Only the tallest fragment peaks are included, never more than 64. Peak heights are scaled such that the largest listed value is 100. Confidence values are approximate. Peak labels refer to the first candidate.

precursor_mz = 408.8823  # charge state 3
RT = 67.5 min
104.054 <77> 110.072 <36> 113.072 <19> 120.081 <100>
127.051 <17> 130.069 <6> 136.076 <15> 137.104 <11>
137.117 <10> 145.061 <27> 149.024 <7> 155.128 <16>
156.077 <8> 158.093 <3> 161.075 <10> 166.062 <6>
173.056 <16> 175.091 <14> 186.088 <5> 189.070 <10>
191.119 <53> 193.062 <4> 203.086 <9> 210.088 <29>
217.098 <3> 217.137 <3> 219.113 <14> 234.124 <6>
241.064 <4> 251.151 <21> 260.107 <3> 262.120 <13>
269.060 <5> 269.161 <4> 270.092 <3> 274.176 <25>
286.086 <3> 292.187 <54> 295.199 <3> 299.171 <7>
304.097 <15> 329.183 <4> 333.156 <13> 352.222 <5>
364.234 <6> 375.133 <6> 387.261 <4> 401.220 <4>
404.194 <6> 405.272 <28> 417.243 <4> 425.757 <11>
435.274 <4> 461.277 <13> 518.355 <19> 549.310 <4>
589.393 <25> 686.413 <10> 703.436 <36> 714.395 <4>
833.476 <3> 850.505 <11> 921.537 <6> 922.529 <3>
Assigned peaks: 155.128 is y(1); 292.187 is y(2); 405.272 is y(3); 518.355 is y(4); 589.393 is y(5); 295.199 is y(5)++; 703.436 is y(6); 352.222 is y(6)++; 850.505 is y(7); 425.757 is y(7)++; 921.537 is y(8); 461.277 is y(8)++; 173.056 is b(2); 304.097 is b(3); 375.133 is b(4); 137.117 is y(1)-H2O; 274.176 is y(2)-H2O; 387.261 is y(3)-H2O; 686.413 is y(6)-NH3; 833.476 is y(7)-NH3; 417.243 is y(7)-NH3++; 286.086 is b(3)-H2O; 145.061 is a(2); 158.093 is internal NA-CO; 161.075 is internal GM-CO; 175.091 is internal MA-CO; 186.088 is internal NA; 189.070 is internal GM; 191.119 is internal AF-CO; 203.086 is internal MA; 219.113 is internal AF; 234.124 is internal FN-CO; 251.151 is internal IH; 260.107 is internal GMA; 262.120 is internal FN; 299.171 is internal NAL; 333.156 is internal AFN; 364.234 is internal LIH; 404.194 is internal AFNA; 435.274 is internal ALIH; 104.054 is immonium M; 110.072 is immonium H; 120.081 is immonium F
Interpretation: DGMAFNALIHK(+8.01) - almost certain
Chemical formula: C48[13C]6H85N13[15N]2O15S; Theoretical neutral mass: 1223.6212 Da; Precursor mass error: +3.1 ppm; From protein: Spectrin beta chain, non-erythrocytic 1 (SPTBN1, Q01082); Protein positions: 204-214

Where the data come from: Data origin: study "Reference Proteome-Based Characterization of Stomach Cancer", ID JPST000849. Sample from Homo sapiens. Conditions of this sample: strain: SNU-16; material: cells; health: stomach cancer; fraction: fraction 6. The proteins underwent trypsin digestion. The spectra come from Q Exactive, and fragmentation was by HCD.